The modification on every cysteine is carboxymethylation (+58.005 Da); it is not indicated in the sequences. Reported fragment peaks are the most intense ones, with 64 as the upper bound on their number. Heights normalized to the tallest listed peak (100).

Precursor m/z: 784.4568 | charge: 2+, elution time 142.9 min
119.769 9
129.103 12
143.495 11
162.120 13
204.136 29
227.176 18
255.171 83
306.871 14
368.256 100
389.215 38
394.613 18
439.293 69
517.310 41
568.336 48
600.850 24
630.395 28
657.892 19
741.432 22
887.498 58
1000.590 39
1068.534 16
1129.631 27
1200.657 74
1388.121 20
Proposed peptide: (fo)-ILLAELEQLKGQGK
Chance of being right: 90%
PTMs: formylation on the N-terminus; Formula: C70H122N18O22; Monoisotopic mass: 1566.8981 Da; Precursor mass error: +0.6 ppm; Explained intensity: 83%; Bonds covered: 9 of 13; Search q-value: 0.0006; Source protein: Vimentin (VIM, P08670); Location: 130-143; Protein's organism: Homo sapiens; Precursor neutral mass: 1566.899 Da; Residues whose order the peaks leave open: I1-L2, E7-Q8, G11-Q12, G13-K14
Peak identities:
129.103 y1-H2O
204.136 y2
227.176 a2
255.171 b2
368.256 b3
389.215 y4
439.293 b4
517.310 y5
568.336 b5
630.395 y6
741.432 y7-NH3
887.498 y8
1000.590 y9
1129.631 y10
1200.657 y11

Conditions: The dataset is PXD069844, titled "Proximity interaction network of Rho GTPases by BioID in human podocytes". Organism(s): Homo sapiens. Sample details: material: immortalized podocytes, streptavidin pulldown. The sample was digested using trypsin. Which instrument? Orbitrap Fusion.